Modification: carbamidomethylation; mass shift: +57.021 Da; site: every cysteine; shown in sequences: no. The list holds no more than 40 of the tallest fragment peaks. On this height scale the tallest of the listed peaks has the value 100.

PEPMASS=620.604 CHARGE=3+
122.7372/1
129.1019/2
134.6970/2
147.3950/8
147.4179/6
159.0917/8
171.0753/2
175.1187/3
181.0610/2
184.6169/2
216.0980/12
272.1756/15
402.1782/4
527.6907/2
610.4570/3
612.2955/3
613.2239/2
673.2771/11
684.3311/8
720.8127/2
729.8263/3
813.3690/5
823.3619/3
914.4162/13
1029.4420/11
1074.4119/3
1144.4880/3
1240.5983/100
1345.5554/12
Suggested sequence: SQWISNDN(+0.98)TEGSHMPR
Confidence in the match: 95%
Competing matches: nothing close
Formula: C76H114N24O29S
Calculated monoisotopic mass: 1858.7904 Da
Intensity explained: 44%
Protein: Uncharacterized protein LOC113498483 isoform X1 (LOC113498483, A0A7E5W108)
Organism: Trichoplusia ni
Neutral mass: 1858.790 Da
Residues whose order the peaks leave open: S1-Q2, S5-N6, G11-M14
Ion assignments: 272.1756: y2 | 914.4162: y8 | 1345.5554: y12 | 216.0980: b2 | 673.2771: y12^2+ | 1029.4420: y9 | 684.3311: y6 | 159.0917: immonium W | 813.3690: y7 | 402.1782: b3 | 175.1187: y1 | 729.8263: y13^2+ | 1144.4880: y10 | 720.8127: y13-H2O^2+

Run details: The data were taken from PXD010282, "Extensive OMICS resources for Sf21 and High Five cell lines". Species in the dataset: Spodoptera frugiperda and Trichoplusia ni. Recorded for this sample: strain: High Five; material: cells; extract: tryptic peptides, high pH reversed-phase prefractionated; method: MaxQuant Andromeda peak list, HCD FTMS. The digestion used trypsin. Processing: isotope clusters collapsed and converted to charge 1; other peaks left as measured.